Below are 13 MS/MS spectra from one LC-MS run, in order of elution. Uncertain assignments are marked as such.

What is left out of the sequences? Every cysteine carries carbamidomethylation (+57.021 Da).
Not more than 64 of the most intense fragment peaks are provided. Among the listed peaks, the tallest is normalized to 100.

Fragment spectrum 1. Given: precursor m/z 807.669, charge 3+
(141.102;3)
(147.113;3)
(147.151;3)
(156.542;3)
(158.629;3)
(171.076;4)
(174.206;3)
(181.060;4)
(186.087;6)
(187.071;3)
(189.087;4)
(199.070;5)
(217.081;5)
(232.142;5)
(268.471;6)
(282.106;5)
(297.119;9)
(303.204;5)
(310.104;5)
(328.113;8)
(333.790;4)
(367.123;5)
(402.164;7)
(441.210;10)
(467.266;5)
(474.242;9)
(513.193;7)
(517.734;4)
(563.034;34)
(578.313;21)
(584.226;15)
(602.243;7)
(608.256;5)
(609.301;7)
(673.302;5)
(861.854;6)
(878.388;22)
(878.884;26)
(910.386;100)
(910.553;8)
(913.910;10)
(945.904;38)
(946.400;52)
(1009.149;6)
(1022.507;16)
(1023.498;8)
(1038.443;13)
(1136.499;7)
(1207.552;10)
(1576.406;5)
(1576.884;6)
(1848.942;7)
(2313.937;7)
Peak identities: y2 = 232.142, y5 = 474.242, y11 = 1136.499, y12 = 1207.552, y16^2+ = 861.854, y17^2+ = 910.386, y18^2+ = 945.904, y20^2+ = 1038.443, b2 = 217.081, b6 = 602.243, y17-64^2+ = 878.388, y18-64^2+ = 913.910, b2-18 = 199.070, b3-18 = 328.113, b5-18 = 513.193, b6-18 = 584.226, a2 = 189.087, int(GQ) = 186.087, int(EG) = 187.071, int(SEGQ) = 402.164, y17-64^2+ isotope = 878.884, y18^2+ isotope = 946.400
Proposed sequence: ESEGQAPCM(+15.99)AHACNSSTLGGQGR (0.90)

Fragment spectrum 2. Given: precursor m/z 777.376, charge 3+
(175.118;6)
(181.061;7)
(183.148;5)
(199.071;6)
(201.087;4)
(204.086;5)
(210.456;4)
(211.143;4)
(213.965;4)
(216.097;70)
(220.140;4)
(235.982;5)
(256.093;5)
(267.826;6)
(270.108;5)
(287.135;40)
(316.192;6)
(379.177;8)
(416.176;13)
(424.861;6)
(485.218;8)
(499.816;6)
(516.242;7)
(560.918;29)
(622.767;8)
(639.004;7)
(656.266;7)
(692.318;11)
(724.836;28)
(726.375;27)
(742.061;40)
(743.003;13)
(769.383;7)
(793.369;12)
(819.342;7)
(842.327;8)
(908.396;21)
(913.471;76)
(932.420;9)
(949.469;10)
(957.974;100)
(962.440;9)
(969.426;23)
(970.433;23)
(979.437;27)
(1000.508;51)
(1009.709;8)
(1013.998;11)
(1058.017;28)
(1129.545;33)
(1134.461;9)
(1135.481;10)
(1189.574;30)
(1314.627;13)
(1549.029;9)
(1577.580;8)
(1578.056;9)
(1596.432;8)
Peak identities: y6 = 692.318, y7 = 793.369, y8 = 908.396, y9 = 979.437, y11 = 1189.574, y18^2+ = 957.974, y20^2+ = 1058.017, b2 = 216.097, b3 = 287.135, b4 = 416.176, b15^2+ = 769.383, y18-17^2+ = 949.469, y19-17^2+ = 1013.998, b2-17 = 199.071, b3-17 = 270.108, int(PL-28) = 183.148, int(AE) = 201.087, int(PL) = 211.143
Proposed sequence: SQAEPLSGNKEPLADTSSNQQ(+0.98)K (0.35); alternatively SQAEPLSGNKEPLADTSSN(+0.98)QQK (0.30); alternatively SQAEPLSGNKEPLADTSSNQ(+0.98)QK (0.25)
The fragments leave the site open.

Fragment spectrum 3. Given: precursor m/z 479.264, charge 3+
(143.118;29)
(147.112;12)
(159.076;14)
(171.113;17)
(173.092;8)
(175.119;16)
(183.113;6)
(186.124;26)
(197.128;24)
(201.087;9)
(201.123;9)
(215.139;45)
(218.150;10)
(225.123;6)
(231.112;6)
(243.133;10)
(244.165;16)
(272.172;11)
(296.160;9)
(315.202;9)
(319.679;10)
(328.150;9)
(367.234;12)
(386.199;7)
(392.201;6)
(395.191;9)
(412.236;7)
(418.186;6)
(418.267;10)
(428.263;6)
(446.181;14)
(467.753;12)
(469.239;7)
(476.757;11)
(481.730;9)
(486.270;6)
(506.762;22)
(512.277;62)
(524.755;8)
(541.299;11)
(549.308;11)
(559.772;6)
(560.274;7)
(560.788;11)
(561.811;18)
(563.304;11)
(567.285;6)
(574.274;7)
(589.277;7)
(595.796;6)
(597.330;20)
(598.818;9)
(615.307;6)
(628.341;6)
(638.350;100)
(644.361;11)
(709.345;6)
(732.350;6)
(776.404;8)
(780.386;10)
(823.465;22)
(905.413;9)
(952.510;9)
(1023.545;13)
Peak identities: y1 = 147.112, y2 = 244.165, y3 = 315.202, y5 = 541.299, y6 = 638.350, y6^2+ = 319.679, y8 = 823.465, y8^2+ = 412.236, y9 = 952.510, y9^2+ = 476.757, y10 = 1023.545, y10^2+ = 512.277, y11^2+ = 561.811, y12^2+ = 597.330, b2 = 243.133, y9-18^2+ = 467.753, b2-18 = 225.123, b3-18 = 296.160, a2 = 215.139, int(AV-28) = 143.118, int(AV) = 171.113, int(AE-28) = 173.092, int(GK) = 186.124, int(AE) = 201.087, int(AEGK) = 386.199, int(PPEA) = 395.191
Proposed sequence: Q(+0.98)LAVAEGKPPEAPK (0.99)

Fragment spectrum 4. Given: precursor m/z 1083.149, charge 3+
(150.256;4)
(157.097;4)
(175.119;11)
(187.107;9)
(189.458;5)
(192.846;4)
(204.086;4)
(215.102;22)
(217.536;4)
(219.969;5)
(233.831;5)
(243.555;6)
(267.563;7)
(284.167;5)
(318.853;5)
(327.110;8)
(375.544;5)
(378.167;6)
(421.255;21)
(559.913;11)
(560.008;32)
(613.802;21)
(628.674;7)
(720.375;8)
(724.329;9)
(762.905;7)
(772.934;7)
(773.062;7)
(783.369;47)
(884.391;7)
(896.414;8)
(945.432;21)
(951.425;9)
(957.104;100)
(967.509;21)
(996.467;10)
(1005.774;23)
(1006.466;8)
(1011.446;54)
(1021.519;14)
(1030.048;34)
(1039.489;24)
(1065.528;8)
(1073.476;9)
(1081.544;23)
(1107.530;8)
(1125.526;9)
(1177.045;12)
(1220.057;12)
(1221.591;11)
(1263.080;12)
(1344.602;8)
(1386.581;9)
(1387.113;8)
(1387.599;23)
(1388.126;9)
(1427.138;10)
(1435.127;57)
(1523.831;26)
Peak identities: y1 = 175.119, y3 = 421.255, y6 = 720.375, y10 = 1107.530, y11 = 1221.591, y18^2+ = 945.432, y20^2+ = 1039.489, y22^2+ = 1125.526, y25^2+ = 1263.080, y28^2+ = 1435.127, y29^3+ = 1011.446, b2 = 215.102, b3 = 378.167, a2 = 187.107
Proposed sequence: DVYPSCSSTTASTVGNSSSHNTASQSPDFVR as its M+1 isotope (0.90)

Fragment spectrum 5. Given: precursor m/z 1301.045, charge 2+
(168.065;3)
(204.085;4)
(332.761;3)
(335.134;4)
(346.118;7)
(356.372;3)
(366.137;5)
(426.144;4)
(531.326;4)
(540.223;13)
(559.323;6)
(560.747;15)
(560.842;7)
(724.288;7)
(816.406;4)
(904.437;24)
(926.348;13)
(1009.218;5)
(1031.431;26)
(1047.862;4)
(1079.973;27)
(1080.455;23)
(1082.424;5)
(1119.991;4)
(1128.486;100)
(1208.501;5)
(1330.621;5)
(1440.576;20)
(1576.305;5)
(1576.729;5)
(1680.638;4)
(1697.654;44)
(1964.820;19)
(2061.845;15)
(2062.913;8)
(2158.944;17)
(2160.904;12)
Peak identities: y7 = 724.288, y9 = 926.348, y11 = 1082.424, y14 = 1440.576, y16 = 1697.654, y19 = 1964.820, y20 = 2061.845, y20^2+ = 1031.431, y21 = 2158.944, y21^2+ = 1079.973, y22^2+ = 1128.486, y23^2+ = 1208.501, b3 = 346.118, b5 = 540.223, b9 = 904.437, y16-17 = 1680.638, y22-17^2+ = 1119.991, b4-17 = 426.144, int(PPPPGL) = 559.323
Proposed sequence: GQCPPPPGLPCPCTGVSDCSGGTDK (0.90)

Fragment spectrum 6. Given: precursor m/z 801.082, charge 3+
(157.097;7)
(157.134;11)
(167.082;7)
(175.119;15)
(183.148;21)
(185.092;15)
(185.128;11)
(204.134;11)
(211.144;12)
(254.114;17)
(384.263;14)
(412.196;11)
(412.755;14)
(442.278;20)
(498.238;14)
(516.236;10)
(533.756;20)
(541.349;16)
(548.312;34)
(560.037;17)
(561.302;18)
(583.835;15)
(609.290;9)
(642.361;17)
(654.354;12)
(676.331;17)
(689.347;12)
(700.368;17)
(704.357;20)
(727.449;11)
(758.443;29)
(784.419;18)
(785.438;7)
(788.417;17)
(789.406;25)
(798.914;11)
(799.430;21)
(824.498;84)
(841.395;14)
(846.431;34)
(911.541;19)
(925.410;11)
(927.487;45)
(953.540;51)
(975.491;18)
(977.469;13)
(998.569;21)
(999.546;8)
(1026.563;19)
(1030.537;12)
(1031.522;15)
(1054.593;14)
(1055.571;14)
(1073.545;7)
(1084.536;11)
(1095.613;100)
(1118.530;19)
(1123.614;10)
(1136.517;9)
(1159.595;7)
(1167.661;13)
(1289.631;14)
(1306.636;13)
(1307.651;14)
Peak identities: y1 = 175.119, y4 = 442.278, y5 = 541.349, y7 = 727.449, y8 = 824.498, y8^2+ = 412.755, y9 = 911.541, y10 = 998.569, y11 = 1095.613, y11^2+ = 548.312, y12^2+ = 583.835, b5 = 516.236, b12 = 1136.517, b14 = 1306.636, b12-18 = 1118.530, b14 isotope = 1307.651
Proposed sequence: LSEGEGNGPPPTVAPSSPSVVPVAR (0.90)

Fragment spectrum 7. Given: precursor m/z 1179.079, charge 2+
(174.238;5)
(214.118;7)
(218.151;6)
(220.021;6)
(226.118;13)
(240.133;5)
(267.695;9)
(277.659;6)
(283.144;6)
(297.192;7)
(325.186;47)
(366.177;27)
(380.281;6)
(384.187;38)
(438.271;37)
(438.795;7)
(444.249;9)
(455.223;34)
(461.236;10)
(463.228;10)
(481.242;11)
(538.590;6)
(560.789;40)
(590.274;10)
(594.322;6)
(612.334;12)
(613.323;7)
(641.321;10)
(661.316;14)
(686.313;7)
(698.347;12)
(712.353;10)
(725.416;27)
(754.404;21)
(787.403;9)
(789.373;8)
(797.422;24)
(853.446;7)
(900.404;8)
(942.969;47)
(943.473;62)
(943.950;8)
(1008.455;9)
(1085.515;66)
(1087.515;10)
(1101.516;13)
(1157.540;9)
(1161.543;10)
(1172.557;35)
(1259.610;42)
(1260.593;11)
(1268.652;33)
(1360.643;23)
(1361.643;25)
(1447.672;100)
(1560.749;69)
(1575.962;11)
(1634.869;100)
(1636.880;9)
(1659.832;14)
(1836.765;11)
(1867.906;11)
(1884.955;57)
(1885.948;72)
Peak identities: y2 = 218.151, y4 = 461.236, y5 = 590.274, y6 = 661.316, y7 = 789.373, y10 = 1085.515, y11 = 1172.557, y12 = 1259.610, y13 = 1360.643, y14 = 1447.672, y15 = 1560.749, y16 = 1659.832, y18 = 1884.955, y18^2+ = 942.969, b2 = 214.118, b7 = 698.347, b8 = 797.422, y8-17 = 900.404, y18-17 = 1867.906, b3-18 = 283.144, b4-18 = 384.187, b5-18 = 455.223, int(PQ) = 226.118, int(PQV) = 325.186, int(PQVL) = 438.271, y18^2+ isotope = 943.473, y13 isotope = 1361.643, y18 isotope = 1885.948
Proposed sequence: (+43.01)-LGSTAPQVLSTSSPAQQAENEAK (0.99)

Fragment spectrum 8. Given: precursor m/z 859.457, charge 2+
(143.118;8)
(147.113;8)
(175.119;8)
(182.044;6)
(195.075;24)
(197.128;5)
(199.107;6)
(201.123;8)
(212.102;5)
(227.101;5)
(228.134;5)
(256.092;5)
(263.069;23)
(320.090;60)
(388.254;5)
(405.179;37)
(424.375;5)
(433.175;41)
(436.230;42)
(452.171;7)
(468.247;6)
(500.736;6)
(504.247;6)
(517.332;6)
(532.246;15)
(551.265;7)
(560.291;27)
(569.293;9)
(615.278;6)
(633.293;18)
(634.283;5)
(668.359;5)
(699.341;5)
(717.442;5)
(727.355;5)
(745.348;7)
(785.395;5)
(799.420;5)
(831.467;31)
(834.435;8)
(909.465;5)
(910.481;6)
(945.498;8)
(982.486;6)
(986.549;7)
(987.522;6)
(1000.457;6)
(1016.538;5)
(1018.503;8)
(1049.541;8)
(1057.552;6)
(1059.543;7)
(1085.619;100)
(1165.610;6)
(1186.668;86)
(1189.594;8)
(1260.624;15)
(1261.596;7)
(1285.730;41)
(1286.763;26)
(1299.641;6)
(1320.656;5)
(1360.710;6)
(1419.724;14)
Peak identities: y1 = 147.113, y5 = 517.332, y7 = 717.442, y11 = 1085.619, y12 = 1186.668, y13 = 1285.730, b2 = 263.069, b3 = 320.090, b4 = 433.175, b5 = 532.246, b6 = 633.293, b3-64 = 256.092, b5-64 = 468.247, b6-64 = 569.293, b6-18 = 615.278, a4 = 405.179, a5 = 504.247, int(TP) = 199.107, int(VT) = 201.123, int(PE) = 227.101
Proposed sequence: DM(+15.99)GLVTPEAASLGTVIK (0.99)

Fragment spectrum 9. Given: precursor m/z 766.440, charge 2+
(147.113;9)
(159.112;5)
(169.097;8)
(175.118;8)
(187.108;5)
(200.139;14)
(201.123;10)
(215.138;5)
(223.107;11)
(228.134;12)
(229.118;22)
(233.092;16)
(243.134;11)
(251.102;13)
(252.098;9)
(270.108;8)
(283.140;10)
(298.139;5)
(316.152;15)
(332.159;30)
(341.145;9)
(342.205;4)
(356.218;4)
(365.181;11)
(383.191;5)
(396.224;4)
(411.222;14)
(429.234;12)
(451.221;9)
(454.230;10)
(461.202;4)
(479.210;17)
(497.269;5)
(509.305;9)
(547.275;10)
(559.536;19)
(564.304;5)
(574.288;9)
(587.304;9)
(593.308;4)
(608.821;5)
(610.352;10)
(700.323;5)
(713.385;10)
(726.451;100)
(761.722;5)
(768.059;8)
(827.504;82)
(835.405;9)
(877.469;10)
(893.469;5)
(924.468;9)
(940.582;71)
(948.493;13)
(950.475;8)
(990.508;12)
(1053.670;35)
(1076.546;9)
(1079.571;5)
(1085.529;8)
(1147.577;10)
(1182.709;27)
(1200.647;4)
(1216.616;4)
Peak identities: y1 = 147.113, y7 = 726.451, y8 = 827.504, y9 = 940.582, y10 = 1053.670, y11 = 1182.709, b2 = 251.102, b4 = 479.210, y2-18 = 200.139, y2-17 = 201.123, b2-18 = 233.092, b3-18 = 332.159, b4-18 = 461.202, b5-18 = 574.288, a2 = 223.107, a4 = 451.221, int(SV-28) = 159.112, int(PA) = 169.097, int(SV) = 187.108, int(LT) = 215.138, int(NL) = 228.134, int(VQ(+0.98)) = 229.118, int(Q(+0.98)L) = 243.134, int(PAN) = 283.140, int(SVQ(+0.98)-18) = 298.139, int(SVQ(+0.98)) = 316.152, int(VQ(+0.98)L) = 342.205, int(Q(+0.98)LL) = 356.218, int(PANL) = 396.224, int(SVQ(+0.98)L) = 429.234, int(PANLL) = 509.305
Proposed sequence: YSVQ(+0.98)LLTPANLLAK (0.99)

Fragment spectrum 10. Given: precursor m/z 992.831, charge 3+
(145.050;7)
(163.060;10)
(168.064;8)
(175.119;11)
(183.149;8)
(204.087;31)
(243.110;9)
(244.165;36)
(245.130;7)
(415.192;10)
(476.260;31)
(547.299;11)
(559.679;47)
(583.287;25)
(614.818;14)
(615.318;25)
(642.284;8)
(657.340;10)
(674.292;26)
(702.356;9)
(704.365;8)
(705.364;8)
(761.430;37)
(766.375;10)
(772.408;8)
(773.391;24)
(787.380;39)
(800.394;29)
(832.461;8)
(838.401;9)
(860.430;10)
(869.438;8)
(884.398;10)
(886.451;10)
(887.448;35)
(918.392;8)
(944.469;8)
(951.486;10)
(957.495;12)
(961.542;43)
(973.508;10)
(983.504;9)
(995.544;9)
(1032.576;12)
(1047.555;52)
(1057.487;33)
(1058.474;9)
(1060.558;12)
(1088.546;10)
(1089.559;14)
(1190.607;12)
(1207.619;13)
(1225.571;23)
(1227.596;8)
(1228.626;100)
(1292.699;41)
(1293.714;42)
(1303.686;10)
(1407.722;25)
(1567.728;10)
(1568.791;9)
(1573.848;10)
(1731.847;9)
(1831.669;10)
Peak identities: y1 = 175.119, y4 = 476.260, y5 = 547.299, y7 = 761.430, y9 = 961.542, y10 = 1032.576, y12 = 1292.699, y13 = 1407.722, y13^2+ = 704.365, y20^2+ = 1088.546, b7 = 800.394, y23-18^2+ = 1228.626, y12 isotope = 1293.714
Proposed sequence: IVECQGLPIVNGQCDPYATVTLAGPFR as its M+1 isotope (0.90)

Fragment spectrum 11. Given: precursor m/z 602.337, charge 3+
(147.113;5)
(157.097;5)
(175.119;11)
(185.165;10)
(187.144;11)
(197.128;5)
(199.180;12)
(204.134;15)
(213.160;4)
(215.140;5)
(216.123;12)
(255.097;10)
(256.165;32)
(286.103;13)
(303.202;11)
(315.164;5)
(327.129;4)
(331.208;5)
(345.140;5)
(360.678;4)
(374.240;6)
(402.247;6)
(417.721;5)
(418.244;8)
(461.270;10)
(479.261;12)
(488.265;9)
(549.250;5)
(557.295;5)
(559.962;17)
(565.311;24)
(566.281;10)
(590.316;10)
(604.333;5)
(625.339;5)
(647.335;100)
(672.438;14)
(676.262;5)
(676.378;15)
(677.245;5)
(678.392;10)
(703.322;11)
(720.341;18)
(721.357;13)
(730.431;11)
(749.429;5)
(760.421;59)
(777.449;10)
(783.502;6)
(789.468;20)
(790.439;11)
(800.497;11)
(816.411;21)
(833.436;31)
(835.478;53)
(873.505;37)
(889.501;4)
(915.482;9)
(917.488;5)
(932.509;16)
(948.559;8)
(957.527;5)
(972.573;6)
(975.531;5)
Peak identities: y1 = 147.113, y2 = 204.134, y3 = 303.202, y4 = 374.240, y5 = 461.270, y6 = 590.316, y7 = 647.335, y8 = 760.421, y9 = 873.505, y10 = 972.573, b1 = 157.097, b5^2+ = 360.678, b6 = 833.436, b7 = 932.509, y7-18^2+ = 315.164, b5-17 = 703.322, b6-17 = 816.411, b7-17 = 915.482, int(LV-28) = 185.165, int(LV) = 213.160, int(GESA) = 345.140
Proposed sequence: (+43.01)-ICQFKLVLLGESAVGK (0.98)

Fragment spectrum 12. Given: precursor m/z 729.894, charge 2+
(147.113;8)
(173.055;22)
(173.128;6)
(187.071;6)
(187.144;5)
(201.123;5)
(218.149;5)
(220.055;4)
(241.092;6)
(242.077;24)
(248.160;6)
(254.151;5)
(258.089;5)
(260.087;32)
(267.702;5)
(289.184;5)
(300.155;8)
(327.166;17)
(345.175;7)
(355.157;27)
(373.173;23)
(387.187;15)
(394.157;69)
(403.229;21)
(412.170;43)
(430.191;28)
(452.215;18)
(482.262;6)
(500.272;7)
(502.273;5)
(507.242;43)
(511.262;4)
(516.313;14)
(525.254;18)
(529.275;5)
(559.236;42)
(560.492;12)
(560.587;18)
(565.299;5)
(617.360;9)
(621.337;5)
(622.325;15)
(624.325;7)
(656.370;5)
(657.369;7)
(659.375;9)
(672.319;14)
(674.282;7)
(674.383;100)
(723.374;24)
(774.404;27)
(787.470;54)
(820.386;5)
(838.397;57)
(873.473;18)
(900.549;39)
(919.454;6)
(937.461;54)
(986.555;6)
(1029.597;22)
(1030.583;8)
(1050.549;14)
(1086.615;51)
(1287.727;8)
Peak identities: y1 = 147.113, y2 = 218.149, y3 = 289.184, y4 = 403.229, y5 = 516.313, y6 = 617.360, y7 = 674.383, y8 = 787.470, y9 = 900.549, y10 = 1029.597, y11 = 1086.615, b1 = 173.055, b2 = 260.087, b3 = 373.173, b4 = 430.191, b5 = 559.236, b6 = 672.319, y2-17 = 201.123, y7-18 = 656.370, b2-18 = 242.077, b3-18 = 355.157, a3 = 345.175, int(GE) = 187.071, int(LGE) = 300.155, int(SLGE) = 387.187
Proposed sequence: (+43.01)-Q(+0.98)SLGELIGTLNAAK (0.99)

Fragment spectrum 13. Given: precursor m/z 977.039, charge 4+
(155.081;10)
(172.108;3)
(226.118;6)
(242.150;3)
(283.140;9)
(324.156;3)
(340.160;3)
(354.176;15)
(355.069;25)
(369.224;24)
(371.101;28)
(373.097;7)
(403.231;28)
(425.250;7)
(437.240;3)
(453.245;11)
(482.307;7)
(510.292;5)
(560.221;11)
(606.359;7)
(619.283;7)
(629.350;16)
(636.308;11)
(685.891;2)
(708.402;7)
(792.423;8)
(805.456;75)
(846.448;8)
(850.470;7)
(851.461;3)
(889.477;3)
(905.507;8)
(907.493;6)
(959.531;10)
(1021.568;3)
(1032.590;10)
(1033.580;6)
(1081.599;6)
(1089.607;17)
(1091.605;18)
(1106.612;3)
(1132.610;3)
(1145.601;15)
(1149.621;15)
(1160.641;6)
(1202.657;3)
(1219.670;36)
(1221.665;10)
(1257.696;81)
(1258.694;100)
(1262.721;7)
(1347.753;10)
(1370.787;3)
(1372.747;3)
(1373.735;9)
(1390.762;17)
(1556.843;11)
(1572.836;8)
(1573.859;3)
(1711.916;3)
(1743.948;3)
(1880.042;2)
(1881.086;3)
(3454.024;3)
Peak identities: y3 = 369.224, y4 = 482.307, y6 = 708.402, y7 = 805.456, y7^2+ = 403.231, y10 = 1032.590, y11 = 1089.607, y12 = 1160.641, y13 = 1257.696, y13^2+ = 629.350, y14 = 1370.787, y14^2+ = 685.891, y16 = 1556.843, y19 = 1880.042, y22^2+ = 1081.599, b1 = 172.108, b10 = 1021.568, b12 = 1149.621, b13 = 1262.721, b14 = 1390.762, b18 = 1743.948, b3-17^2+ = 155.081, b12-17 = 1132.610, b14-18 = 1372.747, b14-17 = 1373.735, int(QP) = 226.118, int(LQ) = 242.150, int(QPG) = 283.140, int(PPE) = 324.156, int(PAGGG) = 340.160, int(QPGA) = 354.176, int(LPPE) = 437.240, int(PAGGGL) = 453.245, int(PLLGE) = 510.292, int(PANPLL) = 606.359, y13 isotope = 1258.694
Proposed sequence: (+43.01)-KPGILGDSPLGALQPGAQPANPLLGELPAGGGLPPELPPR (0.90)

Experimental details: The material is from Homo sapiens. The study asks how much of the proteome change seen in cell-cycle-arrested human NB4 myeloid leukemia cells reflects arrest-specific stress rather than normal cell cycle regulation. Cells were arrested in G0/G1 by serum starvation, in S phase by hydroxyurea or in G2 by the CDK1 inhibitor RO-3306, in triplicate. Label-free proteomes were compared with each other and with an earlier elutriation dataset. Conditions of this sample: strain: NB4; material: cells; medium: RPMI-1640; method: label-free nanoLC-MS/MS, Q Exactive, Top10 HCD. The peptides come from proteins digested with trypsin. Which fragmentation method? HCD.